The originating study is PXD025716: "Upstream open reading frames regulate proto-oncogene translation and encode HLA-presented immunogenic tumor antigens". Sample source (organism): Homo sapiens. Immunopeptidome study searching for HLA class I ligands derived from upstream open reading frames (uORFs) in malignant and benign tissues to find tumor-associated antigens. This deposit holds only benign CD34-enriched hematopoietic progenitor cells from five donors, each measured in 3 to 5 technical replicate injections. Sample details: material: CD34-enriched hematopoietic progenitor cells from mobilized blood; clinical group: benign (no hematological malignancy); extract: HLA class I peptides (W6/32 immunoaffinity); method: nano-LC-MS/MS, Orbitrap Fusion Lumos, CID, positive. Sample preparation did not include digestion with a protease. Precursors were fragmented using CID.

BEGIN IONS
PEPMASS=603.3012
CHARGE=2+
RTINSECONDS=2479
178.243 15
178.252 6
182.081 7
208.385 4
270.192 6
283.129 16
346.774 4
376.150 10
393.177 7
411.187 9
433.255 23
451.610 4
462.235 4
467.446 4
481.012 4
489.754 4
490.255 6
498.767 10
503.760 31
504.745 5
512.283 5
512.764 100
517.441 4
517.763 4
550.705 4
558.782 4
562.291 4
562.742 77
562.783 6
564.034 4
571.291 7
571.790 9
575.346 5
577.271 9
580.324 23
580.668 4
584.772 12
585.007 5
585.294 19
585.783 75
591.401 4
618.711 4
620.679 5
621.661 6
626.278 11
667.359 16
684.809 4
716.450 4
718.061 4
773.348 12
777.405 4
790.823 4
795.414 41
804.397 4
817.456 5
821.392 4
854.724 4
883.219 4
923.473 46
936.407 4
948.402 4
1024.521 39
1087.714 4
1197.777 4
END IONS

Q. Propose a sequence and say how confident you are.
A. RLYFSQQTY [0.99]

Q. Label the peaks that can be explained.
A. 182.081 [y1], 283.129 [y2], 411.187 [y3], 626.278 [y5], 773.348 [y6], 936.407 [y7], 270.192 [b2], 433.255 [b3], 580.324 [b4], 667.359 [b5], 795.414 [b6], 923.473 [b7], 462.235 [b7++], 1024.521 [b8], 512.764 [b8++], 393.177 [y3-H2O], 777.405 [b6-H2O], 503.760 [b8-H2O++]

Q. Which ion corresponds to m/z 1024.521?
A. m/z 1024.521, ion b8, the first 8 residues (RLYFSQQT), charge 1+.

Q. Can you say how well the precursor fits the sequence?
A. +0.1 ppm, based on a calculated m/z of 603.3011.